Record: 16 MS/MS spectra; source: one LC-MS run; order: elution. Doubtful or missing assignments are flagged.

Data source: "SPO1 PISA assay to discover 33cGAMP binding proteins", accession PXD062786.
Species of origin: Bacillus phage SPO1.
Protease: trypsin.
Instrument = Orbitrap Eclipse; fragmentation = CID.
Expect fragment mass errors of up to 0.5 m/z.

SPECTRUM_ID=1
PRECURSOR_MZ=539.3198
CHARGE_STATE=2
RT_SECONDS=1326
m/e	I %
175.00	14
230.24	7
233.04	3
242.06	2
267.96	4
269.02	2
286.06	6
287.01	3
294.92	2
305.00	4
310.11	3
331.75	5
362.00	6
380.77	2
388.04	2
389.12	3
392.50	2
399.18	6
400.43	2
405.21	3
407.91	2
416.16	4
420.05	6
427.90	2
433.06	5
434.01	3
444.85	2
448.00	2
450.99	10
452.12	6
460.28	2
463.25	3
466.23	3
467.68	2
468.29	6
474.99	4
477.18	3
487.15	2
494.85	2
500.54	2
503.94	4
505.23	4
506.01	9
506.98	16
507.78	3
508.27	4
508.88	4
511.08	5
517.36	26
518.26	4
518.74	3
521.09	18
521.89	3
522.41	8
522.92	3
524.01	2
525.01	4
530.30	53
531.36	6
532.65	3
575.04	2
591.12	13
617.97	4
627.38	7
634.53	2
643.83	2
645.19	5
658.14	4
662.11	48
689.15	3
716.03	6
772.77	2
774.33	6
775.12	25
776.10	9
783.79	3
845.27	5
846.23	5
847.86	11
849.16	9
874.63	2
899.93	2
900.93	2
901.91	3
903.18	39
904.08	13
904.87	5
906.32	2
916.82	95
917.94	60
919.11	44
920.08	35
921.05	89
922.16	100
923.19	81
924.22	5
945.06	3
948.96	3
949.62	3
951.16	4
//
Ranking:
  (tmtpro)-GATGALQR (confidence 55%)
Assignments:
175.00 y1
362.00 b1
433.06 b2
487.15 y4
506.01 a3
530.30 precursor-H2O^2+
591.12 b4
645.19 y6
662.11 b5
775.12 b6
776.10 b6 M+1
903.18 b7
904.08 b7 M+1

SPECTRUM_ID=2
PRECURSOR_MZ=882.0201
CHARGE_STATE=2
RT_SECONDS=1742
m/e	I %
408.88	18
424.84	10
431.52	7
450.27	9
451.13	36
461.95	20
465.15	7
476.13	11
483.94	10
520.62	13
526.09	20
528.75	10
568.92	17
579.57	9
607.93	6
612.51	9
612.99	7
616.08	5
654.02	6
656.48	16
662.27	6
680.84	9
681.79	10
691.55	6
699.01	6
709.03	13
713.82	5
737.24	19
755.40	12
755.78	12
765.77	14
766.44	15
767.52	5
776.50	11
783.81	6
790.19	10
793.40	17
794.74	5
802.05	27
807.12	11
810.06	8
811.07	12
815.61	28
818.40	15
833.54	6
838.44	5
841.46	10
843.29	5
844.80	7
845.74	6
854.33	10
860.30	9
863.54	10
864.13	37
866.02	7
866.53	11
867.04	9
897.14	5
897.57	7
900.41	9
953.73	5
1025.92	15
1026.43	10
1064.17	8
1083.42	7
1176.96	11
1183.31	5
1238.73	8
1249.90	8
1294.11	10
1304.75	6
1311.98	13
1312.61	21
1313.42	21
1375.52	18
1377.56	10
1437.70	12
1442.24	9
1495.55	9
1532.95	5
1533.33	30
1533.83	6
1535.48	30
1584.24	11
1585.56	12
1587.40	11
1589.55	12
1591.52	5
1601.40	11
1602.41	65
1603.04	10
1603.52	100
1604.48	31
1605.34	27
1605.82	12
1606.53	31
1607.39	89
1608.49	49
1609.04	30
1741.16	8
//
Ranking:
  (tmtpro)-K(tmtpro)ESETEK(tmtpro) (confidence 60%)
Assignments:
451.13 y1
737.24 b1
838.44 a2
866.53 b2
897.14 y5
1026.43 y6
1312.61 b6
1313.42 b6 M+1

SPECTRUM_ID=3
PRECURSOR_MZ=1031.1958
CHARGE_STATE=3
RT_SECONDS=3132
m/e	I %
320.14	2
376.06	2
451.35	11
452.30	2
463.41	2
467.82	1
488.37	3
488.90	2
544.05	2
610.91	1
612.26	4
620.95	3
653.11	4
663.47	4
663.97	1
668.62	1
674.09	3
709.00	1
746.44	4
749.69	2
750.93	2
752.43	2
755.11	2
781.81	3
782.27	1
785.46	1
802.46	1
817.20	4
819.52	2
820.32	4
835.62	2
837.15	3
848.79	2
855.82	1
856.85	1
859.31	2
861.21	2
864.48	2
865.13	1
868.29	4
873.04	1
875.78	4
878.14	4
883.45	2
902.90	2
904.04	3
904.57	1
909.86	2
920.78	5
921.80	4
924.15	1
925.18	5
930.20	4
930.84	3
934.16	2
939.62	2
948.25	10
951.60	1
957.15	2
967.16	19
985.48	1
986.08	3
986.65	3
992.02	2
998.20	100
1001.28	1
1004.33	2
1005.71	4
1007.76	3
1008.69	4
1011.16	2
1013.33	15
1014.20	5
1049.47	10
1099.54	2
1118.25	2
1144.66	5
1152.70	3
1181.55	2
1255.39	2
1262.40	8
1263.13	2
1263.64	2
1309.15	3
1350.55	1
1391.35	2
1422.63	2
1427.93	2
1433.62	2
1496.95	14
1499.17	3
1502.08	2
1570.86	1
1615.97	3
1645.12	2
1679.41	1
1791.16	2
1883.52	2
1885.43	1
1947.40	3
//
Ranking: unknown

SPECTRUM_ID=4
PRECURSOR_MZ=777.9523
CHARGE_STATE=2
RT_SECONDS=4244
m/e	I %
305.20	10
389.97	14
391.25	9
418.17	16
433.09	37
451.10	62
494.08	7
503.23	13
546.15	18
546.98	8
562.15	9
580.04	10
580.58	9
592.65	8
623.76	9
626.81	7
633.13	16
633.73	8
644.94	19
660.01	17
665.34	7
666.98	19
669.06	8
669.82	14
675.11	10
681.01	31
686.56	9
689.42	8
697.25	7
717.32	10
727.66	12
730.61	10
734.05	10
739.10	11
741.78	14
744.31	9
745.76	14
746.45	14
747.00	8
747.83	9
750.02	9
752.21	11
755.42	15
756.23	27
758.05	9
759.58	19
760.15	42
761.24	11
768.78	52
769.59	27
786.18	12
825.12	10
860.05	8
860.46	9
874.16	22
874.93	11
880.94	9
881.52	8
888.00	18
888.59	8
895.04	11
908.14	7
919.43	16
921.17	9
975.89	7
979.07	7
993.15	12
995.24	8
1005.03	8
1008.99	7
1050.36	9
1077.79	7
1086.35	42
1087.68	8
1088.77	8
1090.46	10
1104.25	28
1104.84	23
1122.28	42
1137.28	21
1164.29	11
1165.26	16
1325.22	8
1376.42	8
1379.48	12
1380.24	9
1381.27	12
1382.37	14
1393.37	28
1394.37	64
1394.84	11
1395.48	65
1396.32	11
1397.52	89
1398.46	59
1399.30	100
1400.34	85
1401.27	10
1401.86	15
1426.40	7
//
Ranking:
  (tmtpro)-QLNDVTEK(tmtpro) (confidence 45%)
Assignments:
433.09 b1
451.10 y1
546.15 b2
546.98 b2 M+1
562.15 y2-H2O or y7^2+
580.04 y2
660.01 b3
681.01 y3
768.78 precursor-H2O^2+
874.16 b5
1086.35 b7-H2O
1104.25 b7
1122.28 y7

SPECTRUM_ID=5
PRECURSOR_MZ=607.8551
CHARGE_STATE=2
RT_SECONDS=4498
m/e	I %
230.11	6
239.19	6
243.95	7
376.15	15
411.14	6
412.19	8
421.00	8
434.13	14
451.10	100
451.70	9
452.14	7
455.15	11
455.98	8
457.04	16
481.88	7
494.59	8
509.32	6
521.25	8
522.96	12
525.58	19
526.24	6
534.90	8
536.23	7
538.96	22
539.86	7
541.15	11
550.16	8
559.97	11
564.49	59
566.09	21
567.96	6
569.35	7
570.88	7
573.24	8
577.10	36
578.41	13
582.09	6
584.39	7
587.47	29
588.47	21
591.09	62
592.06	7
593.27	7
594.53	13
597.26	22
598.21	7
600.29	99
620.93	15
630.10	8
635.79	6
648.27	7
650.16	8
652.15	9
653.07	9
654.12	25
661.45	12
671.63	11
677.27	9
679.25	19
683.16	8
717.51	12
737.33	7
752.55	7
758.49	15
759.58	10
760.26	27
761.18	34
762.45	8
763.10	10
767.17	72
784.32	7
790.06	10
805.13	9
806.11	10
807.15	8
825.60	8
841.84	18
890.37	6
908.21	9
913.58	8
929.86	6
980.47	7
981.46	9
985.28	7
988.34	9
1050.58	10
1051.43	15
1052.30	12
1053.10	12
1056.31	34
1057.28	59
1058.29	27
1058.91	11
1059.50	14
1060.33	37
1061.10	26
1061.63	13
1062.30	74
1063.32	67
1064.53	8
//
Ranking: not identified

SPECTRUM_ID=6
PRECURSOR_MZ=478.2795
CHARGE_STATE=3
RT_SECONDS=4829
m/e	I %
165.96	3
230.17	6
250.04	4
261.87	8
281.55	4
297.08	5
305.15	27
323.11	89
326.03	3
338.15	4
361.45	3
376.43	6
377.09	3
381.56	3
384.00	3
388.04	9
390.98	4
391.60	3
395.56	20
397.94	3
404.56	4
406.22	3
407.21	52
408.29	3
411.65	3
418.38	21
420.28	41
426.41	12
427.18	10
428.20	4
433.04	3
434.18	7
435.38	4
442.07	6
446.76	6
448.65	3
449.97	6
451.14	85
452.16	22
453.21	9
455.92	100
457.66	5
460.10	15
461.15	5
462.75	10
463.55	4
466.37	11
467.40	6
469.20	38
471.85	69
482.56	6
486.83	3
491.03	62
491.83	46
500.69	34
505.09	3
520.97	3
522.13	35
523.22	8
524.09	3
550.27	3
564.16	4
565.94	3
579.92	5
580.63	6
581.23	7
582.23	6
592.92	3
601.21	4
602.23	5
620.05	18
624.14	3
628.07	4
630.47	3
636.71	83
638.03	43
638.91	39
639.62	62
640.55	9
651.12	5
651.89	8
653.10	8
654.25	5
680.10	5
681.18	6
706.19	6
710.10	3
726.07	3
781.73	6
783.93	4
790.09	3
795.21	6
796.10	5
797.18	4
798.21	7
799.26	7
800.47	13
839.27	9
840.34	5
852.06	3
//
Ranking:
  (tmtpro)-M(ox)QTTSIK(tmtpro) (confidence 30%)
  (tmtpro)-LYEEAAK(tmtpro) selected as M+1 (confidence 10%)
Assignments for the first candidate:
418.38 y5-H2O^2+
426.41 b5-H2O^2+
451.14 y1

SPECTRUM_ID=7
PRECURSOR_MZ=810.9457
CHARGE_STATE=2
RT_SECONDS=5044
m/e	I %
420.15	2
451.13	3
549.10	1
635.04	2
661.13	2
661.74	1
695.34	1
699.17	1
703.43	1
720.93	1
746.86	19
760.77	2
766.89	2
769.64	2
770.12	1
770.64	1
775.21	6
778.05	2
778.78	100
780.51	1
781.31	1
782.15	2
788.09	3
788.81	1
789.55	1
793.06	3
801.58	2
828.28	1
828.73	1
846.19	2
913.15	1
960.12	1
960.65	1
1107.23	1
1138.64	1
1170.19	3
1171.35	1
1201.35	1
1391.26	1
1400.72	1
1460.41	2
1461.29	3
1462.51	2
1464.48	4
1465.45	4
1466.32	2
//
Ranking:
  (tmtpro)-DELIM(ox)TM(ox)K(tmtpro) (confidence 45%)
Assignments:
451.13 y1
775.21 b4
1170.19 b7
1171.35 b7 M+1

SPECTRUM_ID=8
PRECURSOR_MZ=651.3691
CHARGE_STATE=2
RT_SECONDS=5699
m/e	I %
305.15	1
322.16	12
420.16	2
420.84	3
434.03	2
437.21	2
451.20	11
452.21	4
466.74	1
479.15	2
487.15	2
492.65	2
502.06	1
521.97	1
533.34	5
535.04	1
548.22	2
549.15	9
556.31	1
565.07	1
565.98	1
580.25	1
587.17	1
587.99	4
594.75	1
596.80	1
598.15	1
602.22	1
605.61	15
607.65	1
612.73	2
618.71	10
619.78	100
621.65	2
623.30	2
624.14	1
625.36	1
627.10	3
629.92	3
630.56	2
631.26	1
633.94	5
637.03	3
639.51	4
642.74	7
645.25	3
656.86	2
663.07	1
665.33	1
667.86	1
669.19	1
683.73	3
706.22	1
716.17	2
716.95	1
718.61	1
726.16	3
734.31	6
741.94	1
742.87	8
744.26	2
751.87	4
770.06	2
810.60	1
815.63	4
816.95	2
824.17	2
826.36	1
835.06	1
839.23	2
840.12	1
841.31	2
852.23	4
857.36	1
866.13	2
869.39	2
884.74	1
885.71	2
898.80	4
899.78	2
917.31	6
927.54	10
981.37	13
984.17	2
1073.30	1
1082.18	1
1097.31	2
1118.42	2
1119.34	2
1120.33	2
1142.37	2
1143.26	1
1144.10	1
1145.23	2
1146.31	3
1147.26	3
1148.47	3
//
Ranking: no reliable match

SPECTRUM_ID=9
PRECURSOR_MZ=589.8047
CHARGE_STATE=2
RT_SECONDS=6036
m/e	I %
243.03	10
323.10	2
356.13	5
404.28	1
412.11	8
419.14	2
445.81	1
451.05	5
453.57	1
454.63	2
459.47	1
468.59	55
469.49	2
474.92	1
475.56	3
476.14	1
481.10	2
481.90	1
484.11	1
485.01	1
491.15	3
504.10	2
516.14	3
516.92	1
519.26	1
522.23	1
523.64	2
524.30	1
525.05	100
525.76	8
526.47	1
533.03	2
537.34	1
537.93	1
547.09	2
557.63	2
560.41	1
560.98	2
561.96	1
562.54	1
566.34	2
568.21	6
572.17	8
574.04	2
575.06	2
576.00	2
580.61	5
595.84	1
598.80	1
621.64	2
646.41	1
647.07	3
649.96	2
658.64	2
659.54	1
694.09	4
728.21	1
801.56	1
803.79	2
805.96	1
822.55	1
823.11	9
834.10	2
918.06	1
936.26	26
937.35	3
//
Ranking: not identified

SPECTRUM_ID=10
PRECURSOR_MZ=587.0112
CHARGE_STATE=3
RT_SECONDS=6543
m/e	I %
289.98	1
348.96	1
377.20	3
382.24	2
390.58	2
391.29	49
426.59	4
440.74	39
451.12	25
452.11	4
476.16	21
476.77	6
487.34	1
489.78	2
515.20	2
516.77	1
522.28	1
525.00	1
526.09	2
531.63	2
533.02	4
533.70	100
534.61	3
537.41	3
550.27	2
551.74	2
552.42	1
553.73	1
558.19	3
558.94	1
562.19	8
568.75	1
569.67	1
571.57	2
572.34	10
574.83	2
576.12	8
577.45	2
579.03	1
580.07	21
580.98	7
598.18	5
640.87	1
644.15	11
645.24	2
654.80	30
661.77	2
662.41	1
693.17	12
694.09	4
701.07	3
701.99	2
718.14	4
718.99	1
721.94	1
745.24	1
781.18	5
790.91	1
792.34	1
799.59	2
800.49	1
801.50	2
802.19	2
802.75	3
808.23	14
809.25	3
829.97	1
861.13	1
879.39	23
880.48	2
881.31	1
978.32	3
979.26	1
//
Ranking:
  (tmtpro)-PLEHVADIEK(tmtpro) (confidence 90%)
Calculated mass: 1758.0173 Da; Order not shown by the fragments: P1-L2
Assignments:
391.29 b4^2+
440.74 b5^2+
451.12 y1
452.11 y1 M+1
476.16 b6^2+
515.20 b2
533.70 b7^2+
558.19 y7^2+
562.19 y2-H2O
580.07 y2
580.98 y2 M+1
644.15 b3
645.24 b3 M+1
654.80 b9^2+
693.17 y3
694.09 y3 M+1
781.18 b4
808.23 y4
809.25 y4 M+1
879.39 y5
978.32 y6
979.26 y6 M+1

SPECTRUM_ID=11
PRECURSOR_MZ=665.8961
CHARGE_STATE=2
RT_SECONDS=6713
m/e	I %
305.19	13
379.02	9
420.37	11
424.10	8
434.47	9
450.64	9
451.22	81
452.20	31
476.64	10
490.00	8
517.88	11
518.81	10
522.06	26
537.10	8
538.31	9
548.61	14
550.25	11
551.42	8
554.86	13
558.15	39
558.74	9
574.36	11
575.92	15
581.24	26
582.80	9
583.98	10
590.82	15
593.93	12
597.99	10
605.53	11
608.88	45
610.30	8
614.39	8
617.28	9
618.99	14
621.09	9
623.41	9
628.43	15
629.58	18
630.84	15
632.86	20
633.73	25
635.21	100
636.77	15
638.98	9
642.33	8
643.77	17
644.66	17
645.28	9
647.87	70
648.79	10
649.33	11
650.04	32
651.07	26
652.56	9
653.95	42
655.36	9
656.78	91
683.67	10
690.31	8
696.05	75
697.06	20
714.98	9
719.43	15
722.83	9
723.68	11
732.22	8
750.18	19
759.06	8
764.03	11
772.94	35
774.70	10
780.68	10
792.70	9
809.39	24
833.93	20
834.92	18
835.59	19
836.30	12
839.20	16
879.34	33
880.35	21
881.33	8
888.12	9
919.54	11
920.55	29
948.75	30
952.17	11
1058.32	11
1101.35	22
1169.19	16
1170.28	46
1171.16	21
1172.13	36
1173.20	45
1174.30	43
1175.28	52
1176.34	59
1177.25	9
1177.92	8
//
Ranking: no reliable match

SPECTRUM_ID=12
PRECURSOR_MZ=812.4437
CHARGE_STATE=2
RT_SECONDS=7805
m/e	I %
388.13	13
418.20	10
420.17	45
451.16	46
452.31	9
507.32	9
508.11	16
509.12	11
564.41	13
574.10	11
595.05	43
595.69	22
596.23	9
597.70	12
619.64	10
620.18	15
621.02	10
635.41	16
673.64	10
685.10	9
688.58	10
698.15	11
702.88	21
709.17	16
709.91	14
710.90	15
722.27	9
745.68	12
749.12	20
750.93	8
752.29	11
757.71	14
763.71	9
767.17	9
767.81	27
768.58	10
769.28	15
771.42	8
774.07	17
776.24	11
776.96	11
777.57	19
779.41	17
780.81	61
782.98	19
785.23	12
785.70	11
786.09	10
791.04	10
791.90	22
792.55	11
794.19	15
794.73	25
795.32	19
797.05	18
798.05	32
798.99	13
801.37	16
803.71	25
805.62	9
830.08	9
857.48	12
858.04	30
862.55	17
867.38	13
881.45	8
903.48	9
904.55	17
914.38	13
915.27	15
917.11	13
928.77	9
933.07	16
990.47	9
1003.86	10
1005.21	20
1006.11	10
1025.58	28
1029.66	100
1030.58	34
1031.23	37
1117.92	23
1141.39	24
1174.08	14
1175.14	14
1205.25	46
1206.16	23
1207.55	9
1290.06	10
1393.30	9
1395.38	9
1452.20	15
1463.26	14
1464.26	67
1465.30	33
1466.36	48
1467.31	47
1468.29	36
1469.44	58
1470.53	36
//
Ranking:
  (tmtpro)-DSIFFDSGK(tmtpro) (confidence 90%)
Calculated mass: 1622.8801 Da; Order not shown by the fragments: I3-F4, F5-D6, S7-G8
Assignments:
420.17 b1
451.16 y1
452.31 y1 M+1
507.32 b2
595.69 y3
803.71 precursor-H2O^2+
857.48 y5
1029.66 b6
1030.58 b6 M+1
1117.92 y7

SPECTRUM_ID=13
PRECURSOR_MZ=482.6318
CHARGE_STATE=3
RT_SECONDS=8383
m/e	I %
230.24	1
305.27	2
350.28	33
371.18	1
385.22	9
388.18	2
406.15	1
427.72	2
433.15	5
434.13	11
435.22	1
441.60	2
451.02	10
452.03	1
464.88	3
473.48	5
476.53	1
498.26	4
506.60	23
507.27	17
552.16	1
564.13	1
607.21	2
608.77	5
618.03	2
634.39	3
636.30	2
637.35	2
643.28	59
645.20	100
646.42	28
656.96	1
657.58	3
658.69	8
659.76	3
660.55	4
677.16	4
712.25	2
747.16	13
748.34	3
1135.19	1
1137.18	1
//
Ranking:
  (tmtpro)-ELVTFTK(tmtpro) (confidence 60%)
Assignments:
350.28 y3^2+
433.15 y1-H2O
434.13 b1
435.22 b1 M+1
451.02 y1
452.03 y1 M+1
506.60 y6^2+
747.16 b4
748.34 b4 M+1

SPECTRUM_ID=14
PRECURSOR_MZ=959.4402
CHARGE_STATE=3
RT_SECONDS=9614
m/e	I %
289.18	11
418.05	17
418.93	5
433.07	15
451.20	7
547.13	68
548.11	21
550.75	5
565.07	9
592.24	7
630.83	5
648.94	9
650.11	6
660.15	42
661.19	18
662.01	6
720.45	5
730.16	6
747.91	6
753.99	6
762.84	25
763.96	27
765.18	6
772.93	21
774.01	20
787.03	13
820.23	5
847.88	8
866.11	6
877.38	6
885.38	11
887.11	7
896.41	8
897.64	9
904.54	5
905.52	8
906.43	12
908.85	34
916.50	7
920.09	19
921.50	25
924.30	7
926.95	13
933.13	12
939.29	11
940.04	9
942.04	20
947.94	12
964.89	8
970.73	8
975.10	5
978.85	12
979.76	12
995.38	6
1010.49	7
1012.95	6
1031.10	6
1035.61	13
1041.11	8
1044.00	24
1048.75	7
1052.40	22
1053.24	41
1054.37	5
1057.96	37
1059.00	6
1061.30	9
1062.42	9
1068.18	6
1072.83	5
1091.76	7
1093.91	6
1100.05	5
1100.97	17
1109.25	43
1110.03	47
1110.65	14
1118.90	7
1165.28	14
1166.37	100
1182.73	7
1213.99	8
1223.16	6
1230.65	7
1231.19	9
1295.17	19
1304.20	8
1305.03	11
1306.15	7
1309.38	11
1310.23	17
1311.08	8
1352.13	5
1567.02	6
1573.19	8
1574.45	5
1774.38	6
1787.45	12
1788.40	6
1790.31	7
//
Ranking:
  (tmtpro)-QSENPNSGWDM(ox)QDFFIIEEGGR (confidence 98%)
Calculated mass: 2875.3044 Da; Order not shown by the fragments: S2-E3, P5-S7, G8-W9, D10-M11, G20-R22
Assignments:
289.18 y3
418.05 y4
418.93 y4 M+1
433.07 b1
547.13 y5
548.11 y5 M+1
648.94 b3
660.15 y6
661.19 y6 M+1
787.03 y13^2+
847.88 b12^2+
896.41 b13-H2O^2+
905.52 b13^2+
908.85 y15^2+
920.09 y8
978.85 b14^2+
1052.40 b15^2+
1057.96 y18^2+
1061.30 b7
1109.25 b16^2+
1165.28 b17^2+ or y10-NH3
1310.23 y11
1311.08 y11 M+1

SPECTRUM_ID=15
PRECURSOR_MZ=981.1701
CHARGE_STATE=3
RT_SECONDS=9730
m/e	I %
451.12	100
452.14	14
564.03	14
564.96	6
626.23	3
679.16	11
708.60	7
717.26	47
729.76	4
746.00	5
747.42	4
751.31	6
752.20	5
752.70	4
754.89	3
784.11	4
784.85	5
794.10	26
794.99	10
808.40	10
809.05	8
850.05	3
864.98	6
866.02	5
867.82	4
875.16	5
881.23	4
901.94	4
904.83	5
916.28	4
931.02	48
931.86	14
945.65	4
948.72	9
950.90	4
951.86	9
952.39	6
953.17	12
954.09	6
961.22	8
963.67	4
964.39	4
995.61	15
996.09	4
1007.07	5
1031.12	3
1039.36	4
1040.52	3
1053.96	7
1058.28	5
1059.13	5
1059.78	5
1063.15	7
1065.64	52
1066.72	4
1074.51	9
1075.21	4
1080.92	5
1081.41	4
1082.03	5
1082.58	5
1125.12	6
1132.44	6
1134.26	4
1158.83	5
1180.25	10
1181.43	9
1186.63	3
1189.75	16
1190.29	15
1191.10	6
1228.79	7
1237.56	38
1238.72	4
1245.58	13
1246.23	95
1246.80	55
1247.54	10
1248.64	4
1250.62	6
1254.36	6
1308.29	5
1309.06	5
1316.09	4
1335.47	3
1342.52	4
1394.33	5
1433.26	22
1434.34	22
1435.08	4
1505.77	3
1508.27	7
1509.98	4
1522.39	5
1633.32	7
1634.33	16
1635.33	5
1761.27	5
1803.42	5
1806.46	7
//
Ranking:
  (tmtpro)-SSFGTSDFSNVSLQVESADDIK(tmtpro) (confidence 95%)
Calculated mass: 2940.4850 Da; Order not shown by the fragments: S1-F3, G4-T5, S6-F8, S9-V11, S12-L13, S17-A18
Assignments:
451.12 y1
452.14 y1 M+1
564.03 y2
564.96 y2 M+1
626.23 b3
679.16 y3
717.26 b11^2+
784.11 b5
794.10 y4
794.99 y4 M+1
808.40 b13-H2O^2+
881.23 b14^2+
904.83 y14^2+
931.02 b15^2+
995.61 b16^2+
1065.64 b18-H2O^2+
1074.51 b18^2+
1180.25 y8
1181.43 y8 M+1
1189.75 b20^2+
1246.23 b21^2+
1308.29 y9
1433.26 b11
1434.34 b11 M+1

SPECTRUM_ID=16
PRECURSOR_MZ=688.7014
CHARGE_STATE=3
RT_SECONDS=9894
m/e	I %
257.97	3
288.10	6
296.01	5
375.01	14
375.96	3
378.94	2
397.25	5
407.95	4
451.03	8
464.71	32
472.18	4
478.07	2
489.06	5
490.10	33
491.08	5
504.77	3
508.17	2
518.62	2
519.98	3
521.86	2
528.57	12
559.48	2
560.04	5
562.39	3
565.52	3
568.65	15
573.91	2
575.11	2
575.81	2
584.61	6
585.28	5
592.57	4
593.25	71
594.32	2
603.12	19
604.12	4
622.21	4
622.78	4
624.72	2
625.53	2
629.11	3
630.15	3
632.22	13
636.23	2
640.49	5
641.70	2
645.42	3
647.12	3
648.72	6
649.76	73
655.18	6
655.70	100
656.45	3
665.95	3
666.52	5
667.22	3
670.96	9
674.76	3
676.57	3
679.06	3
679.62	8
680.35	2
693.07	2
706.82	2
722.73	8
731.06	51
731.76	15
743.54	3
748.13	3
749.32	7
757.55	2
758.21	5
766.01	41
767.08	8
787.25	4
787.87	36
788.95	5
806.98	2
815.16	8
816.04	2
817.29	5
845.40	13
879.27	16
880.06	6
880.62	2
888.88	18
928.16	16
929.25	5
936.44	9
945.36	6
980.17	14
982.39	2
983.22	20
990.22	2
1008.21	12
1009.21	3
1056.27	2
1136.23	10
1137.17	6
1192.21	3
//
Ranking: none found